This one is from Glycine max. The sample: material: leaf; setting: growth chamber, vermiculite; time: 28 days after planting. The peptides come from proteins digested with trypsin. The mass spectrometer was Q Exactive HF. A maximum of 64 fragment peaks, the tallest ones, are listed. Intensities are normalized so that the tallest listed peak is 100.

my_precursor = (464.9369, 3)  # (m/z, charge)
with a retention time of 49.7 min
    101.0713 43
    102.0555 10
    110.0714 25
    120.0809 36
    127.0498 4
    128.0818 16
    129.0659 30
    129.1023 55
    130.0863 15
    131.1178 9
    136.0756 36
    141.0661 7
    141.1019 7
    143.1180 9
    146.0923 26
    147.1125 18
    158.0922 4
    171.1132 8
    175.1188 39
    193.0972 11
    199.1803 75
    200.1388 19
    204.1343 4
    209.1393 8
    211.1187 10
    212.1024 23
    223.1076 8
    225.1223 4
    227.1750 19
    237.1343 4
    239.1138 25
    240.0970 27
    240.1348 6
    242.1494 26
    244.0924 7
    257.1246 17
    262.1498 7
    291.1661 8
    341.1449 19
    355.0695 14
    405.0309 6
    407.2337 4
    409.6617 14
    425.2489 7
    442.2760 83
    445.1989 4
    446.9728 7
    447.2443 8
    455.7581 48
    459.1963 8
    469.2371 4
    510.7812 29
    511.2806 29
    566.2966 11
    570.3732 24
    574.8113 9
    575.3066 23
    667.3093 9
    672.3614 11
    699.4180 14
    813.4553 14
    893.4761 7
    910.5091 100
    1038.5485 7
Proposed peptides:
1. ILQQPNEKPAVR: 0.75
2. IIQQPNEKPAVR: 0.20
The sequence fits with Ile and with Leu.
Observed mass: 1391.789 Da
What each peak is (best match):
Q immonium: 101.0713
E immonium: 102.0555
int. AV-CO: 143.1180
y1-NH3: 158.0922
int. AV: 171.1132
y1: 175.1188
a2: 199.1803
int. PN: 212.1024
b2: 227.1750
int. LQ: 242.1494
int. NE: 244.0924
int. QQ: 257.1246
int. PNE: 341.1449
y7²⁺: 407.2337
y4-NH3: 425.2489
y4: 442.2760
y8-NH3²⁺: 447.2443
y8²⁺: 455.7581
int. PNEK: 469.2371
y9-H2O²⁺: 510.7812
y9-H2O²⁺+i: 511.2806
int. PNEKP: 566.2966
y5: 570.3732
y10-H2O²⁺: 574.8113
y10-NH3²⁺: 575.3066
y6: 699.4180
y7: 813.4553
y8-NH3: 893.4761
y8: 910.5091